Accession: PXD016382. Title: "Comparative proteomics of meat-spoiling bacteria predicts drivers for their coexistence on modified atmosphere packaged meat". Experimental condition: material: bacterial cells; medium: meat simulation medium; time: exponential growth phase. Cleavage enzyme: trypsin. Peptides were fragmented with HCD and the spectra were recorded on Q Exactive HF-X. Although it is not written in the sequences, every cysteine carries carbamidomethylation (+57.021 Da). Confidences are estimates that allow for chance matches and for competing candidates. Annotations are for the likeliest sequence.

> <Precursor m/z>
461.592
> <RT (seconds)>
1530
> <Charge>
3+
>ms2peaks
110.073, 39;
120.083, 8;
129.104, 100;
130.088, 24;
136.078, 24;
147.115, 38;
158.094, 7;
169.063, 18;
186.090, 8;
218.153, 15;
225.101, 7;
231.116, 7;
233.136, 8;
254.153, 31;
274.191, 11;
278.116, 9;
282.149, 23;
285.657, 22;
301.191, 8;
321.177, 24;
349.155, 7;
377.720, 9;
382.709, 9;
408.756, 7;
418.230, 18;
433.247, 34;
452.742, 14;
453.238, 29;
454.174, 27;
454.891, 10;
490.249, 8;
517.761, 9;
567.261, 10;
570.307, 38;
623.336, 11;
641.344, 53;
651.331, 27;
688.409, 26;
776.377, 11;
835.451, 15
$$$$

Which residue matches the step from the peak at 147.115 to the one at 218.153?
Delta = 71.038; match: alanine (A) (residue mass 71.037).

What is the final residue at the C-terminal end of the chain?
Lysine, symbol K.

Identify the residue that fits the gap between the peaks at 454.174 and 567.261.
Delta = 113.087; match: leucine or isoleucine (L/I) (residue mass 113.084).

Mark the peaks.
110.07 is imm. H | 129.10 is y1-18 | 130.09 is y1-17 | 147.12 is y1 | 186.09 is int(GGA) | 218.15 is y2 | 225.10 is b2 | 408.76 is y9^2 | 454.17 is b4 | 517.76 is b11-18^2 | 567.26 is b5 | 688.41 is y8

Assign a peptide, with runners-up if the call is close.
#1 HSNDLKGGAATIAK	0.99